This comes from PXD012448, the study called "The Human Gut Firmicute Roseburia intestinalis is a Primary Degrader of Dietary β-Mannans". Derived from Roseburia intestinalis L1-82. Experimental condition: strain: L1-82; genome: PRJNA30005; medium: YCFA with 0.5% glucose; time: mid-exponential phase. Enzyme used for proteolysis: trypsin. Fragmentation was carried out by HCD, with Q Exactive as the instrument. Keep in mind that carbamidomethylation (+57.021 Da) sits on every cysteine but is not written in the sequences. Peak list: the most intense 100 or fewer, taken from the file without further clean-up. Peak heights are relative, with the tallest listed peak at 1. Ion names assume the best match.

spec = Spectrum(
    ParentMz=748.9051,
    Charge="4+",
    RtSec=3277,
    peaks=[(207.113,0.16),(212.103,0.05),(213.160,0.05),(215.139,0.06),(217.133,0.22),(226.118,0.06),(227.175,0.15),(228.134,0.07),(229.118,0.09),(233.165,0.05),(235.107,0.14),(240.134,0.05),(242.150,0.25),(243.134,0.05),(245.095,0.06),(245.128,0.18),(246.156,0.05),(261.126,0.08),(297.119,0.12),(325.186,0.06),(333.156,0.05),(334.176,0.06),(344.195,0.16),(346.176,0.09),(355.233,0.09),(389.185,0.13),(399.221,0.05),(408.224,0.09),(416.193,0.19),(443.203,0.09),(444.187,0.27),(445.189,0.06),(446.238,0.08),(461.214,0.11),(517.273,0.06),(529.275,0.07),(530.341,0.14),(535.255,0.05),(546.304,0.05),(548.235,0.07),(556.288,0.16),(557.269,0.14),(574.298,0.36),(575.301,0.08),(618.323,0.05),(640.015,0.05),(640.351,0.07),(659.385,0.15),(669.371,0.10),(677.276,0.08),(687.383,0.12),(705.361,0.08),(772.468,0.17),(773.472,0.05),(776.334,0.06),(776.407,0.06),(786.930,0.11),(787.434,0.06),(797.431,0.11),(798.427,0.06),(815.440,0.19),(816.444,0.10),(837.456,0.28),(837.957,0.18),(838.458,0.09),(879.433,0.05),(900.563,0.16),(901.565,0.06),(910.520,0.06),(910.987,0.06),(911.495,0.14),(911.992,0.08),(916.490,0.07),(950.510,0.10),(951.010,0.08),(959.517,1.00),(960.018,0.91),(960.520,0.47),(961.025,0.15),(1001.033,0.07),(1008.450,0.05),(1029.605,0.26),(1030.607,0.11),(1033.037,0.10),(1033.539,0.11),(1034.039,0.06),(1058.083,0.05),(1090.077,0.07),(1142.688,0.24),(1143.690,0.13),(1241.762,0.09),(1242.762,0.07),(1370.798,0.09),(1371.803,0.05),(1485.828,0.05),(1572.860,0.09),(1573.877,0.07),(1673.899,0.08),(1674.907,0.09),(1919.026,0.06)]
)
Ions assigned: 530.341 y4; 659.385 y5 +E; 772.468 y6 +L; 900.563 y7 +K; 1029.605 y8 +E; 1142.688 y9 +I; 1241.762 y10 +V; 1370.798 y11 +E; 1485.828 y12 +D; 1572.860 y13 +S; 786.930 y13++; 1673.899 y14 +T; 837.456 y14++; 910.987 y15++ +F; 959.517 y16++ +P; 640.015 y16+++; 1033.037 y17++ +M[+15.9949]; 461.214 b5; 574.298 b6 +I; 687.383 b7 +I; 815.440 b8 +Q; 950.510 y16-H2O++; 1001.033 y17-CH4SO++; 297.119 b4-NH3; 443.203 b5-H2O; 444.187 b5-NH3; 556.288 b6-H2O; 557.269 b6-NH3; 669.371 b7-H2O; 797.431 b8-H2O; 910.520 b9-H2O; 911.495 b9-NH3; 546.304 a6; 213.160 internal-VI; 215.139 internal-IE-CO; 217.133 internal-PF-CO; 227.175 internal-II; 229.118 internal-EV; 242.150 internal-IQ; 243.134 internal-IE; 245.095 internal-M[+15.9949]P; 245.128 internal-PF; 261.126 internal-LM[+15.9949]; 333.156 internal-AGGF; 346.176 internal-PFT; 355.233 internal-IIQ; 389.185 internal-QLM[+15.9949]; 548.235 internal-PFTSD; 677.276 internal-PFTSDE; 445.189 b5-NH3 isotope; 575.301 b6 isotope; 640.351 y16+++ isotope; 773.472 y6 isotope; 787.434 y13++ isotope; 816.444 b8 isotope; 837.957 y14++ isotope; 838.458 y14++ 2nd isotope; 901.565 y7 isotope; 951.010 y16-H2O++ isotope; 960.018 y16++ isotope; 960.520 y16++ 2nd isotope; 961.025 y16++ 3rd isotope; 1030.607 y8 isotope; 1033.539 y17++ isotope; 1034.039 y17++ 2nd isotope; 1143.690 y9 isotope; 1242.762 y10 isotope; 1371.803 y11 isotope; 1573.877 y13 isotope; 1674.907 y14 isotope
Putative peptide: QAGGFIIQLM[+15.9949]PFTSDEVIEKLENKIR
ID confidence: firm
Molecular formula: C134H218N34O41S; Precursor mass error: +5.8 ppm; Share of listed intensity explained: 82%; Bond coverage: 18 of 25; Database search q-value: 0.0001; Neutral mass: 2991.591 Da; Residues the ladder does not order: Q1-F5, N23-R26